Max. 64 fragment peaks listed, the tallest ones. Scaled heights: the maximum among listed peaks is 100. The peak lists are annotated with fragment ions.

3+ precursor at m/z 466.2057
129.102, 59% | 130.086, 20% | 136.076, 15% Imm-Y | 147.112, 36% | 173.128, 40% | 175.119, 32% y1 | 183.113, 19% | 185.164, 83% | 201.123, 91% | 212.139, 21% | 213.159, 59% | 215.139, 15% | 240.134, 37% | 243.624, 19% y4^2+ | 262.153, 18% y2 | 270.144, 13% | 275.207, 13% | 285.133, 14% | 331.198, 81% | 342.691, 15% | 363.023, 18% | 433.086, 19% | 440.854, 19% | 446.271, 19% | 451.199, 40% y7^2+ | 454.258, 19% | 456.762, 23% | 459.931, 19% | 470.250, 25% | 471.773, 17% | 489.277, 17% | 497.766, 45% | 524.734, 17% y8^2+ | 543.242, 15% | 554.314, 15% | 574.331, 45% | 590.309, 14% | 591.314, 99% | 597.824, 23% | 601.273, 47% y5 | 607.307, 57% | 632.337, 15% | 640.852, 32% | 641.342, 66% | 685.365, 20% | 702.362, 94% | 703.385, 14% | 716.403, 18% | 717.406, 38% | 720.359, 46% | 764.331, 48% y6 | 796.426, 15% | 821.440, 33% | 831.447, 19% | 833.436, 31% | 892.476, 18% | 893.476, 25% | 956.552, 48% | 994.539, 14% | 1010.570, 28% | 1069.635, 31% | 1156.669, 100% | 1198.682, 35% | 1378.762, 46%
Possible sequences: {"NSFFHYDSHSR": "90%"}
Chemical formula: C62H81N19O19 | Monoisotopic mass: 1395.5956 Da | Bond coverage: 7 of 10 | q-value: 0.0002 | Source protein: Sentrin-specific protease 8 (Senp8, Q9D2Z4) | Organism: Mus musculus

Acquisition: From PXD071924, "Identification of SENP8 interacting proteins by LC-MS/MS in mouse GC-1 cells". In terms of species, the sample is from Mus musculus. Conditions of this sample: strain: GC-1 spermatogonial cell line; material: cell lysate; genotype: Flag-SENP8 overexpression; extract: anti-Flag immunoprecipitation, in-gel digest. Protease: trypsin. The measurements were made on Orbitrap Fusion Lumos. Where isotope peaks gave a fragment's charge, it was converted to its singly charged m/z.